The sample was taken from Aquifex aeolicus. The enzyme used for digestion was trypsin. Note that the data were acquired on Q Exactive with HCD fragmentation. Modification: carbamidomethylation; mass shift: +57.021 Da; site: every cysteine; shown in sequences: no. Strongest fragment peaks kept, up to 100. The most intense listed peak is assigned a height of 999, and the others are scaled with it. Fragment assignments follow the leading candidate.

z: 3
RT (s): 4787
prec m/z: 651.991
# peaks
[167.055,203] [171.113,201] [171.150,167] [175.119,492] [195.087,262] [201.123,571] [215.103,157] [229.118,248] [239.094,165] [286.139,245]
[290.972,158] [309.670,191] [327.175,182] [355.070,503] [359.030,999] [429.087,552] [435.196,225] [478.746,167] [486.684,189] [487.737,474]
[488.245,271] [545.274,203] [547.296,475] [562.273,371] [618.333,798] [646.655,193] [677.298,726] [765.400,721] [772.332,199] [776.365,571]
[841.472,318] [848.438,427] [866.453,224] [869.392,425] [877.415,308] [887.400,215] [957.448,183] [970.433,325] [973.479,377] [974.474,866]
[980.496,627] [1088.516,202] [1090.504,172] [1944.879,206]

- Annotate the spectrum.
  175.119 y1
195.087 b2
201.123 int(TV)
215.103 int(VN[Deamidated])
309.670 b7++
487.737 y8++
547.296 b6
562.273 y4
618.333 b7
677.298 y5
765.400 b8
776.365 y6
848.438 b9-H2O
866.453 b9
877.415 y7
957.448 y8-NH3
974.474 y8
980.496 b10
1088.516 y9

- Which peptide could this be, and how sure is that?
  {"HGPAIAAFTNPTVN[Deamidated]SYHR": "99%"}